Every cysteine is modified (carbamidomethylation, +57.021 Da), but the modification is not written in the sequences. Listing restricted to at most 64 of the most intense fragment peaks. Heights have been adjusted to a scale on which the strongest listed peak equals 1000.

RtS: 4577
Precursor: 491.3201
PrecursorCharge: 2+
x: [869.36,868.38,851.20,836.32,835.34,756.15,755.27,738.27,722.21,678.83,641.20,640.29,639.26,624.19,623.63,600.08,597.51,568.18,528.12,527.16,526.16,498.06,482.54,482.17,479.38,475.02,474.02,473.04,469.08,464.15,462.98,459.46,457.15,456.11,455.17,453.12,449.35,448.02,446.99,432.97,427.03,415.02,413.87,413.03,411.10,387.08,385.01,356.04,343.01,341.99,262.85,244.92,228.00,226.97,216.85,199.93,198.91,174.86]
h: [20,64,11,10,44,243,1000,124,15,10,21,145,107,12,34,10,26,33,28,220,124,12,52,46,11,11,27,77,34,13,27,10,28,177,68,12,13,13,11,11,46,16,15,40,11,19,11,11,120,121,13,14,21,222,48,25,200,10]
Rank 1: ILDLALPVK
Confidence: 50%
Runners-up: ILDIALPVK (50%)
The I/L forms fit the peaks equally well.
Assigned peaks, assuming the first:
- y7, 755.27
- y7 M+1, 756.15
- b2, 226.97
- y5, 527.16
- a2, 198.91
- y4, 456.11
- y6, 640.29
- b5, 526.16
- y7-NH3, 738.27
- b3, 341.99
- y3, 343.01
- b6, 639.26
- b4, 455.17
- y8, 868.38
- a4, 427.03
- prec-H2O(2+), 482.17
- b8, 835.34
- y4 M+1, 457.15
- y5 M+1, 528.12
- y6 M+1, 641.20
- y8 M+1, 869.36
- b8 M+1, 836.32

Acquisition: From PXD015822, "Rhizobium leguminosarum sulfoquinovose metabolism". The sample was obtained from Rhizobium cf. leguminosarum. Sample conditions: material: whole cell lysate; treatment: sulfoquinovose. For digestion, trypsin was used. Spectra were recorded on LTQ Orbitrap Elite using CID fragmentation. The fragment scans are low resolution (about ±0.5 m/z).